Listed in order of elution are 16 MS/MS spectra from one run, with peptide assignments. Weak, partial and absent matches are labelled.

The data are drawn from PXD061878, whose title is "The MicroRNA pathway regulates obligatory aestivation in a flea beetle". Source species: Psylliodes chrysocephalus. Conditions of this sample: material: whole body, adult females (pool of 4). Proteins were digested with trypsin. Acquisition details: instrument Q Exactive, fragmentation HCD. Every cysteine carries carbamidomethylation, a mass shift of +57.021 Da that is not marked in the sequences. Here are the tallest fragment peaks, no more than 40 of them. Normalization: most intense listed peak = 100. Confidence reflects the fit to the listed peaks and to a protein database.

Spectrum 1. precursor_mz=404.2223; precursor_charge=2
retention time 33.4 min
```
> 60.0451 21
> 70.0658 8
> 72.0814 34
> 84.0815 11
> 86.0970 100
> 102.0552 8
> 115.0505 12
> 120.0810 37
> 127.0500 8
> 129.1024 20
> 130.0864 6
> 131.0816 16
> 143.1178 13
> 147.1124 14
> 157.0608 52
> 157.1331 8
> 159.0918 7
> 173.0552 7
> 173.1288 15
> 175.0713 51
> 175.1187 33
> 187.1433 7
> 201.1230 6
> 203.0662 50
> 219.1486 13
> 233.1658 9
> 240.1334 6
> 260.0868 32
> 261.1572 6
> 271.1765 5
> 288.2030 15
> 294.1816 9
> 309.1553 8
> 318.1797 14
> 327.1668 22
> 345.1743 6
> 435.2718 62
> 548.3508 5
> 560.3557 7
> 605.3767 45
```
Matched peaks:
mz,ion
60.0451,a1
86.0970,L/I immonium
120.0810,F immonium
173.0552,internal DG
175.0713,a2
175.1187,y1
203.0662,b2
233.1658,internal LF-CO
260.0868,b3
261.1572,internal LF
271.1765,y2-NH3
288.2030,y2
318.1797,internal GLF
435.2718,y3
548.3508,y4
605.3767,y5
Top hit: SDGLFLR (0.98)
Theoretical neutral mass: 806.4287 Da
Cleavages seen: 5 of 6
Source protein: Isocitrate dehydrogenase [NAD] subunit, mitochondrial (PSYICH_LOCUS1869, A0A9P0CB02)
Residues: 229-235
Precursor neutral mass: 806.430 Da

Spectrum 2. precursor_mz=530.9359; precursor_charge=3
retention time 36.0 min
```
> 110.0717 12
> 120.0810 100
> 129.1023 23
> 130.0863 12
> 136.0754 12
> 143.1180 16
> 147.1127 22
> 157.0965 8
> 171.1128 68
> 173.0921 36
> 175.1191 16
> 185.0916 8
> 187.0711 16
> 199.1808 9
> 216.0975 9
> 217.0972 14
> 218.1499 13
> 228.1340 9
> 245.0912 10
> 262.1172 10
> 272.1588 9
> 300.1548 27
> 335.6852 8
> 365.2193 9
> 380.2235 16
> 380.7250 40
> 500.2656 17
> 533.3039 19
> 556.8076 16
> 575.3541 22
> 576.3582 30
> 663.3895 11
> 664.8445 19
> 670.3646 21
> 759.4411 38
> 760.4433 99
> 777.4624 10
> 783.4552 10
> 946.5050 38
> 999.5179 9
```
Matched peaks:
mz,ion
110.0717,H immonium
120.0810,F immonium
175.1191,y1
245.0912,b2-NH3
262.1172,b2
272.1588,internal SAI
335.6852,y6 2+
500.2656,y9 2+
533.3039,y5
556.8076,y10 2+
664.8445,y12 2+
670.3646,y6
783.4552,y7
999.5179,y9
Top hit: FNSELSELHSAISR selected as M+1 (0.99)
Theoretical neutral mass: 1588.7845 Da
Cleavages seen: 7 of 13
Source protein: Talin-2 (PSYICH_LOCUS14856, A0A9P0D632)
Residues: 1046-1059
Precursor neutral mass: 1589.786 Da (M+1 peak)

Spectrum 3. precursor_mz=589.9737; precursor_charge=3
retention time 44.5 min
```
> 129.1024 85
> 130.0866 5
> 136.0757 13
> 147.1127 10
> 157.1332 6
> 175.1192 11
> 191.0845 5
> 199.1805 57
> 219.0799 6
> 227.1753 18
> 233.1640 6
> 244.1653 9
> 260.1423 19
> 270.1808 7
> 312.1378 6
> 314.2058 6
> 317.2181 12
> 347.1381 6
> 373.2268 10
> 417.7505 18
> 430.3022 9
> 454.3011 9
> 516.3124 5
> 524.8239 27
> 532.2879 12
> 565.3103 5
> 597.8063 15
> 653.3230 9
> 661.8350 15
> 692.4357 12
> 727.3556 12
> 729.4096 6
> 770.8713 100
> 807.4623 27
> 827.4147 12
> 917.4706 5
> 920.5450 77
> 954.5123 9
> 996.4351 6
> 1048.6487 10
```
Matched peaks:
mz,ion
136.0757,Y immonium
175.1192,y1
191.0845,internal SM-CO
199.1805,a2
219.0799,internal SM
227.1753,b2
314.2058,b3
347.1381,internal SMQ
417.7505,y7 2+
532.2879,y10 2+
597.8063,y11 2+
653.3230,y12-NH3 2+
661.8350,y12 2+
727.3556,y13 2+
770.8713,y14 2+
827.4147,y15 2+
Top hit: IISMQMGGDLGAVYRR selected as M+1 (0.99)
Theoretical neutral mass: 1765.8967 Da
Cleavages seen: 8 of 15
Source protein: arginine kinase (PSYICH_LOCUS4145, A0A9P0CNS8)
Residues: 230-245
Precursor neutral mass: 1766.899 Da (M+1 peak)

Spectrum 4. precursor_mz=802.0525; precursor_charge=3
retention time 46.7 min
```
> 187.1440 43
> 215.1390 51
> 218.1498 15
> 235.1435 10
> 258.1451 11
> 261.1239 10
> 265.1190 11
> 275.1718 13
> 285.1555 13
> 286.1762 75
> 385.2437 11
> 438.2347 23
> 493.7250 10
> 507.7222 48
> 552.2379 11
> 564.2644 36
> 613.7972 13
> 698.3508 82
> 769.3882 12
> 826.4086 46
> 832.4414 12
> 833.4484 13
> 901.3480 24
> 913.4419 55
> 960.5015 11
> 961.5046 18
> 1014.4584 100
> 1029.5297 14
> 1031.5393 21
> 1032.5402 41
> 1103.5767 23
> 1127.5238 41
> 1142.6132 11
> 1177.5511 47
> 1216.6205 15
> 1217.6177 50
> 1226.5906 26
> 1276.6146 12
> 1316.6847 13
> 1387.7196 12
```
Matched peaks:
mz,ion
258.1451,y2-NH3
261.1239,internal PY
265.1190,internal YT
275.1718,y2
438.2347,y3
507.7222,b9 2+
552.2379,b5-H2O
564.2644,b10 2+
613.7972,b11 2+
698.3508,y5
769.3882,y6
826.4086,y7
901.3480,b8
913.4419,y8
1127.5238,b10
1177.5511,y10
1226.5906,b11
1276.6146,y11
Top hit: NPDKDSDELLVYTSGAPYYQK selected as M+1 (0.99)
Theoretical neutral mass: 2402.1278 Da
Cleavages seen: 10 of 20
Source protein: Uncharacterized protein (PSYICH_LOCUS15246, A0A9P0DCC4)
Residues: 183-203
Precursor neutral mass: 2403.136 Da (M+1 peak)

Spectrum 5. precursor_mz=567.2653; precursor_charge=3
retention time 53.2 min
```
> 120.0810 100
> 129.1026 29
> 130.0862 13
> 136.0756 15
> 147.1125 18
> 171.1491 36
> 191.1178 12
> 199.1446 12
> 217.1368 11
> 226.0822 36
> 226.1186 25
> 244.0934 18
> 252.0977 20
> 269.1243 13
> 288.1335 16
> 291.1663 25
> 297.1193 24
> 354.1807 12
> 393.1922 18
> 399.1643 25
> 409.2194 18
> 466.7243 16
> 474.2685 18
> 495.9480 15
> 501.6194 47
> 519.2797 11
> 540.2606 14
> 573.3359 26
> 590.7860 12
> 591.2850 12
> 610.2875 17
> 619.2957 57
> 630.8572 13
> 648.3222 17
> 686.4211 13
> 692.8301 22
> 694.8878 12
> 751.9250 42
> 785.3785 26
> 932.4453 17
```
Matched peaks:
mz,ion
120.0810,F immonium
129.1026,y1-H2O
130.0862,y1-NH3
147.1125,y1
226.0822,b2-H2O
244.0934,b2
291.1663,y3
297.1193,b3-H2O
393.1922,y7 2+
466.7243,y8 2+
519.2797,y5
540.2606,y9 2+
590.7860,y10 2+
591.2850,y10 2+ 13C
610.2875,y11-H2O 2+
619.2957,y11 2+
648.3222,y6
692.8301,y12 2+
785.3785,y7
932.4453,y8
Top hit: ENAFGTFFHEVESGK selected as M+1 (0.99)
Theoretical neutral mass: 1697.7686 Da
Cleavages seen: 11 of 14
Source protein: Tubulin alpha chain (PSYICH_LOCUS1692, A0A9P0G739)
Residues: 42-56
Precursor neutral mass: 1698.774 Da (M+1 peak)

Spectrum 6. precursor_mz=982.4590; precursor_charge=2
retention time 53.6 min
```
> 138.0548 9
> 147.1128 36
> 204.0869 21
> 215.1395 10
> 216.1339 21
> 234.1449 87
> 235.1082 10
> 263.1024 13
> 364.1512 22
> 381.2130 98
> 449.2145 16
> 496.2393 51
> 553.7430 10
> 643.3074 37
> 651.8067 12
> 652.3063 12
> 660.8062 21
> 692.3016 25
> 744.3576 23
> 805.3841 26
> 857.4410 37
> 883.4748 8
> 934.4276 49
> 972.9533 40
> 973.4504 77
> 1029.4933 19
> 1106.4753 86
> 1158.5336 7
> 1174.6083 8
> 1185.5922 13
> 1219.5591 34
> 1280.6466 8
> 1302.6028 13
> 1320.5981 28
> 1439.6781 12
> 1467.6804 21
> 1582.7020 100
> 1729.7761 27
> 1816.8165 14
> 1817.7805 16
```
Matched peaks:
mz,ion
147.1128,y1
215.1395,internal LT
216.1339,y2-H2O
234.1449,y2
235.1082,internal FS
263.1024,internal FD
364.1512,internal TFD
381.2130,y3
449.2145,b3
496.2393,y4
553.7430,b9 2+
643.3074,y5
651.8067,b11-H2O 2+
652.3063,b11-H2O 2+ 13C
660.8062,b11 2+
692.3016,b5
744.3576,y6
805.3841,b6
857.4410,y7
934.4276,b7
972.9533,p-H2O 2+
973.4504,p-NH3 2+
1029.4933,y9
1106.4753,b9
1158.5336,y10
1219.5591,b10
1302.6028,b11-H2O
1320.5981,b11
1439.6781,a12
1467.6804,b12
1582.7020,b13
1729.7761,b14
1816.8165,b15
Top hit: RYENELEGDLTFDFSK selected as M+1 (0.99)
Theoretical neutral mass: 1961.9007 Da
Cleavages seen: 11 of 15
Source protein: Sarcosine dehydrogenase (PSYICH_LOCUS4877, A0A9P0GBV2)
Residues: 504-519
Precursor neutral mass: 1962.903 Da (M+1 peak)

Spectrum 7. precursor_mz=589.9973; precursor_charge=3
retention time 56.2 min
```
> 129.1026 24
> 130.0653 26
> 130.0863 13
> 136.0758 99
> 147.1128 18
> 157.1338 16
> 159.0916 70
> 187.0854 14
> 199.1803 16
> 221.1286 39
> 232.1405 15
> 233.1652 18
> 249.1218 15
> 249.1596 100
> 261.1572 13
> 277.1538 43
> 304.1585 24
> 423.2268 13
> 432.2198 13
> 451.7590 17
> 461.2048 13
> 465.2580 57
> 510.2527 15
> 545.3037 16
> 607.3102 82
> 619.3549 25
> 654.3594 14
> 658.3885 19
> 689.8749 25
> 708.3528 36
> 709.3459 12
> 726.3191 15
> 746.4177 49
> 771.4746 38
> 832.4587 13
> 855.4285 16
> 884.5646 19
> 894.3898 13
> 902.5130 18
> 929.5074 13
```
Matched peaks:
mz,ion
136.0758,Y immonium
232.1405,y2
249.1596,a2
277.1538,b2
432.2198,y4
545.3037,y5
654.3594,y12 2+
658.3885,y6
689.8749,y13 2+
746.4177,y14 2+
771.4746,y7
884.5646,y8
Top hit: YLLAN(+0.98)GNHIIILAEGR (0.80) / YLLANGN(+0.98)HIIILAEGR (0.15)
Too few site-determining ions to place the modification firmly.
Source protein: Adenosylhomocysteinase (PSYICH_LOCUS6316, A0A9P0CPD8)
Residues: 330-345
Precursor neutral mass: 1766.970 Da

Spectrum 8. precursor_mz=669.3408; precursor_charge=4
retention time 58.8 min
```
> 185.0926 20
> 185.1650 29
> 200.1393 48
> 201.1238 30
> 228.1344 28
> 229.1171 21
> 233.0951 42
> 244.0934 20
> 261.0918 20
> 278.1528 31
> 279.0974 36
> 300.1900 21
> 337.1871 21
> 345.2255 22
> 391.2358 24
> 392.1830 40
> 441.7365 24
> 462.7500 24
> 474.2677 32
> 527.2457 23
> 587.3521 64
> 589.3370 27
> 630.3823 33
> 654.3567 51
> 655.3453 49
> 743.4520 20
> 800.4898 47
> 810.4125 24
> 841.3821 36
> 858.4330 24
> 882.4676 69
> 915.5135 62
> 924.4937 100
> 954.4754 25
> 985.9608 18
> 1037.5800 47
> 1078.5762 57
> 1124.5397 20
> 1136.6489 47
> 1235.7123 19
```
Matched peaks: no ion series assigned
Top hit: unidentified
Precursor neutral mass: 2673.334 Da

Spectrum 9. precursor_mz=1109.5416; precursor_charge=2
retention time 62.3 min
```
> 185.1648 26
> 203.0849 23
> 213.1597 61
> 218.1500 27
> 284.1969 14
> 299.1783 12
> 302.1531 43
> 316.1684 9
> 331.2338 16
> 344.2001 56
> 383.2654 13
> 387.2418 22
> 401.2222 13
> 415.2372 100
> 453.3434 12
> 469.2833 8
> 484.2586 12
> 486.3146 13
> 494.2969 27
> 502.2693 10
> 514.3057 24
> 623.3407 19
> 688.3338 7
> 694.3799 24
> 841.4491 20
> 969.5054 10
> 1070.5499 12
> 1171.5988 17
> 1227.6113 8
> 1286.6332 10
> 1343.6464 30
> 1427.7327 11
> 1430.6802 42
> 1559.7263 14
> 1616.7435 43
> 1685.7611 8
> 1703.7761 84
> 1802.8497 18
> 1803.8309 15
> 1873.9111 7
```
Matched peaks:
mz,ion
185.1648,a2
203.0849,internal MA
213.1597,b2
218.1500,y2
302.1531,internal VMA
331.2338,y3
344.2001,b3
387.2418,a4
401.2222,internal VMAV
415.2372,b4
486.3146,a5
494.2969,y4
514.3057,b5
623.3407,y5
694.3799,y6
841.4491,y7
969.5054,y8
1070.5499,y9
1171.5988,y10
1286.6332,y11
1343.6464,y12
1430.6802,y13
1559.7263,y14
1616.7435,y15
1685.7611,y16-H2O
1703.7761,y16
1802.8497,y17
Top hit: LVMAVSGESGDTTQFAEYIAK selected as M+1 (0.99)
Theoretical neutral mass: 2216.0671 Da
Cleavages seen: 18 of 20
Source protein: Proteasome subunit beta (PSYICH_LOCUS4045, A0A9P0CL60)
Residues: 42-62
Precursor neutral mass: 2217.069 Da (M+1 peak)

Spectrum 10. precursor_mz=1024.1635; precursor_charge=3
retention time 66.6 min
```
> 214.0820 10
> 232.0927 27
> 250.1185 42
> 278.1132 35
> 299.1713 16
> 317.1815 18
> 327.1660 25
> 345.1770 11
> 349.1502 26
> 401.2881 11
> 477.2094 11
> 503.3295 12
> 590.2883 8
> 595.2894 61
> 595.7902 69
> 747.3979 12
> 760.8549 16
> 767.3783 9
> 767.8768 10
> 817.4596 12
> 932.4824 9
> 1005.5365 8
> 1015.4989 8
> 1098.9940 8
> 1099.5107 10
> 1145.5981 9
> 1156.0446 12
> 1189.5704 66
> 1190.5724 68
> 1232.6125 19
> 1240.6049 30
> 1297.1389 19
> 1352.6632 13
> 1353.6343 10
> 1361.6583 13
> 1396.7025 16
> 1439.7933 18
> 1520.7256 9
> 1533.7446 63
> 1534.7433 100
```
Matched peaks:
mz,ion
250.1185,a2
278.1132,b2
299.1713,internal QLG
349.1502,b3
477.2094,b4
503.3295,y4
590.2883,b5
747.3979,y6
1098.9940,y18 2+
1145.5981,y10
1232.6125,y11
1240.6049,y21 2+
1297.1389,y22 2+
1352.6632,y23-NH3 2+
1396.7025,y24 2+
Top hit: NYAQLGLIFHEYEQMSGNNIEDSIKR selected as M+1 (0.90)
Theoretical neutral mass: 3068.4662 Da
Cleavages seen: 9 of 25
Source protein: Annexin (PSYICH_LOCUS1839, A0A9P0G8K2)
Residues: 367-392
Precursor neutral mass: 3069.469 Da (M+1 peak)

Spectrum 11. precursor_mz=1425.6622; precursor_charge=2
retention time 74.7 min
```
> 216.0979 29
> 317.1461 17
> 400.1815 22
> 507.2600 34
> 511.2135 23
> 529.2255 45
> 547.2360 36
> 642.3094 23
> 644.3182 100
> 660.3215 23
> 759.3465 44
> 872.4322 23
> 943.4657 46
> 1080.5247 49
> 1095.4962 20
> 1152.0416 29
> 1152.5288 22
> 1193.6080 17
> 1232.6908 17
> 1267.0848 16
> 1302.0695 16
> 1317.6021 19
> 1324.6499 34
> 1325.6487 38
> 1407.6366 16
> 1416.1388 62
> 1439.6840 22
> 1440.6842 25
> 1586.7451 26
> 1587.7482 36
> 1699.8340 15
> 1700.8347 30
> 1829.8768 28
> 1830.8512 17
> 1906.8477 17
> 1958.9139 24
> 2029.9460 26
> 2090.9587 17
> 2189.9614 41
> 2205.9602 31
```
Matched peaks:
mz,ion
216.0979,b2
317.1461,b3
400.1815,b4-H2O
507.2600,y4
529.2255,b5-H2O
547.2360,b5
642.3094,b6-H2O
644.3182,y5
660.3215,b6
759.3465,y6
872.4322,y7
943.4657,y8
1080.5247,y9
1193.6080,y10
1324.6499,y11
1325.6487,y11 13C
1416.1388,p-NH3 2+
1439.6840,y12
1440.6842,y12 13C
1586.7451,y13
1587.7482,y13 13C
1699.8340,y14
1700.8347,y14 13C
Top hit: SQTTEICAEELFDMLHAIDHCVTK selected as M+2 (0.99)
Theoretical neutral mass: 2847.2878 Da
Cleavages seen: 15 of 23
Source protein: Cytochrome b-c1 complex subunit 6 (PSYICH_LOCUS8453, A0A9P0D0S8)
Residues: 59-82
Precursor neutral mass: 2849.310 Da (M+2 peak)

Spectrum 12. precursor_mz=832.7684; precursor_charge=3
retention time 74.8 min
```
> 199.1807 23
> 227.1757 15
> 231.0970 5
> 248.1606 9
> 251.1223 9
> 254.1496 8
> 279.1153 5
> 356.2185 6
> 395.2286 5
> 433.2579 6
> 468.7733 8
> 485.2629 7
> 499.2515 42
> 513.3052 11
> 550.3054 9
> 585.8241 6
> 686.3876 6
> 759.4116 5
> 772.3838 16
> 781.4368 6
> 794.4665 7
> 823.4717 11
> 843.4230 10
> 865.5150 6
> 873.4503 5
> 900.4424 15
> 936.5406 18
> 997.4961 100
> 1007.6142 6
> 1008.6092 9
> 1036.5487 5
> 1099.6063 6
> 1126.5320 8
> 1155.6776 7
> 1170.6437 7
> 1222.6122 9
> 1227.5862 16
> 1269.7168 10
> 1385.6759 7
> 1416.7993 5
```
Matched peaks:
mz,ion
199.1807,a2
227.1757,b2
231.0970,internal TE
356.2185,b3
485.2629,b4
499.2515,y11 2+
513.3052,y5
772.3838,y8
794.4665,b7
843.4230,y9
900.4424,y10
936.5406,b9
997.4961,y11
1099.6063,b10
1126.5320,y12
1170.6437,b11
1227.5862,y13
1269.7168,b12
Top hit: LIEEPLVAAYAVTEPGAGSDVN(-17.03)GLK (0.70)
Precursor neutral mass: 2495.283 Da

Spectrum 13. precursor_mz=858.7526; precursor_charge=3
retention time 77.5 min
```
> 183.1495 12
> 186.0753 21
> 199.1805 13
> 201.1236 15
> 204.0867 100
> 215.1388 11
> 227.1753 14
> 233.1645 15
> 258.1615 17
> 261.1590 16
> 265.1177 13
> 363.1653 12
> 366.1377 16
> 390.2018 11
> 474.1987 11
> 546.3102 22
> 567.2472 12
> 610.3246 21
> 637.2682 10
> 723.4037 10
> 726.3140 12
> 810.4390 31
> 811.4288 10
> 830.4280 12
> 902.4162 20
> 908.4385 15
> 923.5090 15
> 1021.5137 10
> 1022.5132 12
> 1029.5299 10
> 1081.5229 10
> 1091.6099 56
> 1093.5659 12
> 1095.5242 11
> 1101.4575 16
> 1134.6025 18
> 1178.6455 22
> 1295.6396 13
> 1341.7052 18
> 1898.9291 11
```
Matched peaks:
mz,ion
201.1236,y2-NH3
265.1177,a2
363.1653,internal YAQ
474.1987,b4-H2O
546.3102,y11 2+
610.3246,y6
637.2682,b5-H2O
723.4037,y7
726.3140,b6
810.4390,y8
923.5090,y9
1091.6099,y11
1101.4575,b9-H2O
1178.6455,y12
1341.7052,y13
Top hit: EYAQYAYETIYSPALSLGSTFAK selected as M+1 (0.90)
Theoretical neutral mass: 2572.2373 Da
Cleavages seen: 8 of 22
Source protein: Serine protease snake-like (PSYICH_LOCUS2599, A0A9P0CD42)
Residues: 124-146
Precursor neutral mass: 2573.236 Da (M+1 peak)

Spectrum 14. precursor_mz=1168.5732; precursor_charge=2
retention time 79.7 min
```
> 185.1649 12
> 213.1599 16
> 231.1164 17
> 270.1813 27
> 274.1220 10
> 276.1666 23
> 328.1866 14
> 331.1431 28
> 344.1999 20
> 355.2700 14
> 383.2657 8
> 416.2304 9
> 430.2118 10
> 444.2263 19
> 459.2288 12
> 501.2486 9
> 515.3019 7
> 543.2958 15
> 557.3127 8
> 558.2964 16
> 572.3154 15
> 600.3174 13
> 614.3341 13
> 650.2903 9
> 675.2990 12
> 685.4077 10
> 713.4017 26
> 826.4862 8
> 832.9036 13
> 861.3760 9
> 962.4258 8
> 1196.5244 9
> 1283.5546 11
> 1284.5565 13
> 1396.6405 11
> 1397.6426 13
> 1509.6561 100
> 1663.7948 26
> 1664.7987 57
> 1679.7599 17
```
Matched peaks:
mz,ion
185.1649,a2
213.1599,b2
270.1813,b3
331.1431,internal GIC
355.2700,a4
383.2657,b4
430.2118,internal VGIC
444.2263,internal GICL
515.3019,a5
543.2958,b5
675.2990,y5
685.4077,a7
713.4017,b7
826.4862,b8
861.3760,y6
962.4258,y7
1196.5244,y9
1509.6561,y12
1679.7599,y14
Top hit: IVGICLGIPSESFTWSYYDK selected as M+1 (0.99)
Theoretical neutral mass: 2334.1242 Da
Cleavages seen: 11 of 19
Source protein: Bleomycin hydrolase (PSYICH_LOCUS9097, A0A9P0CQS6)
Residues: 224-243
Precursor neutral mass: 2335.132 Da (M+1 peak)

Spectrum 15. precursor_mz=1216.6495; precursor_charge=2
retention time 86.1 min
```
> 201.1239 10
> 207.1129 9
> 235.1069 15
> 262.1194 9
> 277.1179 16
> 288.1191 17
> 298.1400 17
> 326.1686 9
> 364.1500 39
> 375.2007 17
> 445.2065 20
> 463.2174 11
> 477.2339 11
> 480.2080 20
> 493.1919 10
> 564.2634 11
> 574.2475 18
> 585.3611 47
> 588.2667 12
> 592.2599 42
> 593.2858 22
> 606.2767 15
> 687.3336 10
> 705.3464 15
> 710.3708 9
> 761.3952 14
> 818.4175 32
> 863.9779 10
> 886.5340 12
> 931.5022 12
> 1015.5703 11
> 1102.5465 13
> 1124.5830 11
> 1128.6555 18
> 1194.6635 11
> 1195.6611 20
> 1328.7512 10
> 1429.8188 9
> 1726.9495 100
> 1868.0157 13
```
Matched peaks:
mz,ion
201.1239,a2
207.1129,internal SF-CO
235.1069,internal SF
277.1179,internal FE
298.1400,b3-H2O
326.1686,internal PLD
364.1500,internal SFE
445.2065,b4-H2O
463.2174,b4
477.2339,internal SFEI
564.2634,a5
574.2475,b5-H2O
585.3611,y5
592.2599,b5
687.3336,b6-H2O
705.3464,b6
863.9779,y16 2+
886.5340,y8
1015.5703,y9
1128.6555,y10
1429.8188,y13
1726.9495,y16
Top hit: EVSFEIPEATTVIESTLPLDIK selected as M+1 (0.90)
Theoretical neutral mass: 2430.2781 Da
Cleavages seen: 8 of 21
Source protein: Ankyrin-2 (PSYICH_LOCUS9290, A0A9P0CU19)
Residues: 7601-7622
Precursor neutral mass: 2431.284 Da (M+1 peak)

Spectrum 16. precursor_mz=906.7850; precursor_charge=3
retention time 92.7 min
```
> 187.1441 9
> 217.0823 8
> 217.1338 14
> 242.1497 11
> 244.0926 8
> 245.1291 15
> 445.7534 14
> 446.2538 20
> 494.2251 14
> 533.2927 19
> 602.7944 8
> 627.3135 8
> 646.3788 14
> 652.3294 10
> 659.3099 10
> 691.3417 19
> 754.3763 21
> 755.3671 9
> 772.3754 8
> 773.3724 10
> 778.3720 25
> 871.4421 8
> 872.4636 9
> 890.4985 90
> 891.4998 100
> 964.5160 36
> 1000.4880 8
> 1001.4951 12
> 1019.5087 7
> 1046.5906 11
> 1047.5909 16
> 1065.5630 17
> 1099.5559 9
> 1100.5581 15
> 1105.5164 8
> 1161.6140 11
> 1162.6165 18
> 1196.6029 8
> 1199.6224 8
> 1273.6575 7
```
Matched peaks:
mz,ion
217.0823,b2
754.3763,y6
964.5160,y8
1065.5630,y9
1105.5164,b10
1196.6029,y10
Top hit: SELTGNFENLVVAM(+15.99)MTPLPEFYAK selected as M+1 (0.85)
Theoretical neutral mass: 2716.3128 Da
Cleavages seen: 6 of 23
Source protein: Annexin (PSYICH_LOCUS1839, A0A9P0G7L0)
Residues: 236-259
Precursor neutral mass: 2717.333 Da (M+1 peak)